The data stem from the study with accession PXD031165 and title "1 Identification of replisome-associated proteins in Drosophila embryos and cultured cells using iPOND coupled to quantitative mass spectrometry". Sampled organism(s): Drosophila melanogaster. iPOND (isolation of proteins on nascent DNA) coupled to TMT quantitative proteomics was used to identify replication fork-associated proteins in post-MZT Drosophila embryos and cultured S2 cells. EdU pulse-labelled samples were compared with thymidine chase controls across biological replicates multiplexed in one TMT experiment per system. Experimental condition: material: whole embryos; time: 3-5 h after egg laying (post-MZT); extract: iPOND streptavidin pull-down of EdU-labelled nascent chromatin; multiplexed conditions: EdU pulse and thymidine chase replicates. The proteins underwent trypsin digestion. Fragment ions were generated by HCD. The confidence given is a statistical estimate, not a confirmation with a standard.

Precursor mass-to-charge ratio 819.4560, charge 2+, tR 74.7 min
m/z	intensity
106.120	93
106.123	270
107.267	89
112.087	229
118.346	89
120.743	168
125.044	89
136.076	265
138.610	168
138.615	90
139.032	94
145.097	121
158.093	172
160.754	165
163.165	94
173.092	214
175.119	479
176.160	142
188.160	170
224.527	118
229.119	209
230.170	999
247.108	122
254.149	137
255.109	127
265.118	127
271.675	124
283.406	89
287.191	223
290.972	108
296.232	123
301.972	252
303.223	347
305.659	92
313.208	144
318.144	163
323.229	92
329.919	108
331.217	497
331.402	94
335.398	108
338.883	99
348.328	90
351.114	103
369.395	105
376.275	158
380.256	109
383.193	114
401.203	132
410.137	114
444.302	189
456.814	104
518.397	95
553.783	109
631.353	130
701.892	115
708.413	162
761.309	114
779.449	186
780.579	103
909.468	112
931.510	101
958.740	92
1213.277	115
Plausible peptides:
  (+229.16)-TIYTAVEVTAANR, 99%
Theoretical neutral mass: 1636.8987 Da
Error: -0.8 ppm
Cleavages seen: 6 of 12
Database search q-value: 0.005
Measured neutral mass: 1636.897 Da
Order not fixed by the main ion series: Y3-T4, V6-E7, V8-N12
Matched peaks:
ion	m/z
y1	175.12
y6	631.35
b1	331.22
b2	444.30
b4	708.41
b5	779.45
y1-NH3	158.09
a1	303.22
internal-TAVE	401.20
Imm-R-NH3	112.09
Imm-Y	136.08
intact tag	230.17